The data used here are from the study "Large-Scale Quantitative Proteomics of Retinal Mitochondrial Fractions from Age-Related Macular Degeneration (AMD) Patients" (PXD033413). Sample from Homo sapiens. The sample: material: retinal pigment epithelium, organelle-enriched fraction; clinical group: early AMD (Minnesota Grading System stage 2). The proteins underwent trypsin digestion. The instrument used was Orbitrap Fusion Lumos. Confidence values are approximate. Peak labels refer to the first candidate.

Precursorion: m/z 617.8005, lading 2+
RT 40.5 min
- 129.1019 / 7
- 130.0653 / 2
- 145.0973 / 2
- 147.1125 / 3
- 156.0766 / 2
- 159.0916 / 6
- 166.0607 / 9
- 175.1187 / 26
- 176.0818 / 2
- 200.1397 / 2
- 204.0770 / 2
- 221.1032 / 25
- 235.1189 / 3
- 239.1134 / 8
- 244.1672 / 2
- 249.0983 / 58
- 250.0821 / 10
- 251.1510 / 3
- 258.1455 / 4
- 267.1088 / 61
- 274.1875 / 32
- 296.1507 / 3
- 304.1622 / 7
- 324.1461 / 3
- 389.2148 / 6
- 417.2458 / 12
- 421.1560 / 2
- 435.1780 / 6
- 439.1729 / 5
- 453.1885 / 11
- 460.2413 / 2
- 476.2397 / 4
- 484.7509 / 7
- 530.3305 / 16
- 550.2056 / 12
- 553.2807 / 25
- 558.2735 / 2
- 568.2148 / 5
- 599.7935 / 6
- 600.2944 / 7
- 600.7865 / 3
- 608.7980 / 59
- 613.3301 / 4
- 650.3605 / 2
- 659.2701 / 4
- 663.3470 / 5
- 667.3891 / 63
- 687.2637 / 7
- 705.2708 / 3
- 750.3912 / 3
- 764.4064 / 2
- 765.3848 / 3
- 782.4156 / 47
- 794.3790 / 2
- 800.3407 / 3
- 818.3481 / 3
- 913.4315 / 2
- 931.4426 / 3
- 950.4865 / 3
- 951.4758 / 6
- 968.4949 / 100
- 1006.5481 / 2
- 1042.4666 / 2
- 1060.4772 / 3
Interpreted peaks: y1 +R (175.1187); y2 +E (304.1622); y3 +L (417.2458); y4 +L (530.3305); y5 +H (667.3891); y6 +D (782.4156); y7 +W (968.4949); y7²⁺ (484.7509); y8²⁺ +H (553.2807); b2 +EH (267.1088); b3 +W (453.1885); b4 +D (568.2148); b5 +H (705.2708); b7 +LL (931.4426); b8 +E (1060.4772); y5-NH3 (650.3605); y6-H2O (764.4064); y6-NH3 (765.3848); y7-H2O (950.4865); y7-NH3 (951.4758); y7-NH3²⁺ (476.2397); b2-H2O (249.0983); b3-H2O (435.1780); b4-H2O (550.2056); b5-H2O (687.2637); b6-H2O (800.3407); b7-H2O (913.4315); b8-H2O (1042.4666); a2 (239.1134); precursor-H2O²⁺ (608.7980); int HL (251.1510); int HW-CO (296.1507); int HW (324.1461); int HWD (439.1729); immonium W (159.0916)
First choice: EHWDHLLER (0.99)
Mods: none; Monoisotopic mass: 1233.5891 Da; Bonds covered: 8 of 8; Protein's organism: Homo sapiens; Measured neutral mass: 1233.586 Da; Residues the ladder does not order: none